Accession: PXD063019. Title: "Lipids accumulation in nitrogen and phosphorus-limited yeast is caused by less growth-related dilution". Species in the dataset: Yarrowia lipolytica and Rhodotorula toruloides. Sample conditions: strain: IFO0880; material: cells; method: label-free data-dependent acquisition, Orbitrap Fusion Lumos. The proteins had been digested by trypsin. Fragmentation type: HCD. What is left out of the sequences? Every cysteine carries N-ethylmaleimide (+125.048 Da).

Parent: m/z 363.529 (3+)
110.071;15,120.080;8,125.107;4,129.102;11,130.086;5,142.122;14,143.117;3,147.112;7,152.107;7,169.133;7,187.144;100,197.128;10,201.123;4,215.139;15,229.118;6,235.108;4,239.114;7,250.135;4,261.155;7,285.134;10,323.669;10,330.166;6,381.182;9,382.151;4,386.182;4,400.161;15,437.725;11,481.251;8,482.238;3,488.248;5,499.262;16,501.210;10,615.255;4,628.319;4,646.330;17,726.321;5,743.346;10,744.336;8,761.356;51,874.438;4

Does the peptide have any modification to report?
Nope.

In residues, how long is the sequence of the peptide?
It contains 9 residues.

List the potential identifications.
#1 LTLDFHTNK (99%)

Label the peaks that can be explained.
immonium H at 110.071, immonium F at 120.080, y1-H2O at 129.102, y1-NH3 at 130.086, y1 at 147.112, a2 at 187.144, b2-H2O at 197.128, LD-CO internal at 201.123, b2 at 215.139, LD internal at 229.118, HT internal at 239.114, y4^2 at 250.135, y2 at 261.155, FH internal at 285.134, y5^2 at 323.669, TLD internal at 330.166, y6^2 at 381.182, FHT internal at 386.182, DFH internal at 400.161, y7^2 at 437.725, y4-H2O at 481.251, y4-NH3 at 482.238, y8^2 at 488.248, y4 at 499.262, DFHT internal at 501.210, y5-H2O at 628.319, y5 at 646.330, y6-H2O at 743.346, y6-NH3 at 744.336, y6 at 761.356, y7 at 874.438

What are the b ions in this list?
b2.

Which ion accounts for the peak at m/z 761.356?
The ion at m/z 761.356 is y6, corresponding to the last 6 residues (DFHTNK), charge 1+.

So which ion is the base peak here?
At m/z 187.144 the ion is a2, which denotes the first 2 residues (LT), charge 1+, minus CO.